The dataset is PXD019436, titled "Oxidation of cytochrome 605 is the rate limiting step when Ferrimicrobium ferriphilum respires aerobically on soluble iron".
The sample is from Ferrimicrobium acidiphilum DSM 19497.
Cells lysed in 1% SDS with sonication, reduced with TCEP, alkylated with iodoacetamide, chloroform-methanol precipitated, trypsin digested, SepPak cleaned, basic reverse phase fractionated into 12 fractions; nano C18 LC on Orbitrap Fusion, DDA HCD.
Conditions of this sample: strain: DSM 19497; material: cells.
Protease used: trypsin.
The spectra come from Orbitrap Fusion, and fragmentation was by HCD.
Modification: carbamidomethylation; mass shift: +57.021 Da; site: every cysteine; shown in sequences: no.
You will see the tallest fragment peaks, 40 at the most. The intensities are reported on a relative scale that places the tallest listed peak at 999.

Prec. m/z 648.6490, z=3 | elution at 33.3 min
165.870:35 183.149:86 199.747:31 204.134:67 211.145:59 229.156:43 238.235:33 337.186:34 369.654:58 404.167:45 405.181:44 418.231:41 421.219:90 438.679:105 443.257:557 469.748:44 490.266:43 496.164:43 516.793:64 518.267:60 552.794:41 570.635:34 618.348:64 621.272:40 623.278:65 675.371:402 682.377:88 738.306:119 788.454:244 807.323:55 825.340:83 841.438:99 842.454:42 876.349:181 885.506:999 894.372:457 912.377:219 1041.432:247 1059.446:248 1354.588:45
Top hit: AHVDEADSSFPLGSIVDGK
Conf.: 0.99
Modified residues: none; Formula: C84H130N22O31; Monoisotopic mass: 1942.9272 Da; Bond coverage: 10 of 18; Organism: Ferrimicrobium acidiphilum; Order taken from the database: A1-A6, S14-I15, V16-D17, G18-K19
Peak labels:
y2 204.134
y4 418.231
y6 618.348
y7 675.371
y8 788.454
y9 885.506
y9++ 443.257
y10++ 516.793
b6 623.278
b7 738.306
b7++ 369.654
b8 825.340
b9 912.377
b10 1059.446
b8-H2O 807.323
b8-H2O++ 404.167
b9-H2O 894.372
b10-H2O 1041.432
int PL-CO 183.149
int PL 211.145